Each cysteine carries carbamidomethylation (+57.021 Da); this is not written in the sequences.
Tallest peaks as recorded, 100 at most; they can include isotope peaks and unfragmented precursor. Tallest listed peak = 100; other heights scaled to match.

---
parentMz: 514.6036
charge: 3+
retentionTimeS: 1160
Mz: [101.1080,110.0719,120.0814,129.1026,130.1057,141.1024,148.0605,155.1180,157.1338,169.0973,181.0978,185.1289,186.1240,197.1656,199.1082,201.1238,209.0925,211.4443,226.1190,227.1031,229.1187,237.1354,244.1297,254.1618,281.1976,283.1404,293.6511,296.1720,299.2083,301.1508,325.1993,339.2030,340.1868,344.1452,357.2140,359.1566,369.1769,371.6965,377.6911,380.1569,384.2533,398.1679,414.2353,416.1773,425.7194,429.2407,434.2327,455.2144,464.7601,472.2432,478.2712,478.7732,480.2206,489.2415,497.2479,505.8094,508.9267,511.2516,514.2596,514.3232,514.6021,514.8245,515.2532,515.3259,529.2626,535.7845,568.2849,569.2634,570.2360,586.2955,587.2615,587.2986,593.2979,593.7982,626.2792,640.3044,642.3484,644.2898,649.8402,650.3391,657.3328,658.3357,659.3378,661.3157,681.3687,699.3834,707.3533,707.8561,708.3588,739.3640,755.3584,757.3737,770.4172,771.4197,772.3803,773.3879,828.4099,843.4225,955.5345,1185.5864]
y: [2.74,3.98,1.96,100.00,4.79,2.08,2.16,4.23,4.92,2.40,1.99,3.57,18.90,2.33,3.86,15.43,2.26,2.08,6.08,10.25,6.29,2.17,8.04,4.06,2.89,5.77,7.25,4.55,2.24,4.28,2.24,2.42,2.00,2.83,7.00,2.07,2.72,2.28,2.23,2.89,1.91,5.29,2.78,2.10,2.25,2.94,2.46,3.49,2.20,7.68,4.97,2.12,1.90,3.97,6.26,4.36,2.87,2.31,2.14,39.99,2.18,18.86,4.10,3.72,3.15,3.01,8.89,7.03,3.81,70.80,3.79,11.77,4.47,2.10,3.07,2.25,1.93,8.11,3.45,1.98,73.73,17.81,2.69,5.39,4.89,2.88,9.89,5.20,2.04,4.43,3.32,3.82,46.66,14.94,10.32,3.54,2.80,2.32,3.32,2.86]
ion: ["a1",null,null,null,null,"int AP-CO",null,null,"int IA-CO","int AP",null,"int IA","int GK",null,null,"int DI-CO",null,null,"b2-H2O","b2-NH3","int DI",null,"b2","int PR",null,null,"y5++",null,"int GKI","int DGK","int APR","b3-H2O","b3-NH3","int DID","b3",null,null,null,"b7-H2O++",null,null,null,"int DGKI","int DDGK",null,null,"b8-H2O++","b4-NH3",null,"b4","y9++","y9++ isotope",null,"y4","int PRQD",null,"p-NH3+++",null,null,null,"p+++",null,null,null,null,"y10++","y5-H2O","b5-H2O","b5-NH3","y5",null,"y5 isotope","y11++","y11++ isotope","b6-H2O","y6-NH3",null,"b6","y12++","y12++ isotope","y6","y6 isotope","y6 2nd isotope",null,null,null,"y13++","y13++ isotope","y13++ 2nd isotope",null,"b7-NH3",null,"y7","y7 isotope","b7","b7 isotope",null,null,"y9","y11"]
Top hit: KDIDDGKIAPRQDA - near certain
Formula: C64H108N20O24
Calculated mass: 1540.7845 Da
Precursor error: +2.9 ppm
Bond coverage: 10 of 13
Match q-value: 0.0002
Observed mass: 1540.789 Da
Order taken from the database: R11-A14

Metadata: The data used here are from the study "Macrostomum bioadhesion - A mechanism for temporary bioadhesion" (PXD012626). This one is from Macrostomum lignano. Sample conditions: strain: DV1; material: tail tissue; extract: deglycosylated. The proteins were cleaved with Lys-N. Fragment spectra were generated by HCD and measured on Q Exactive.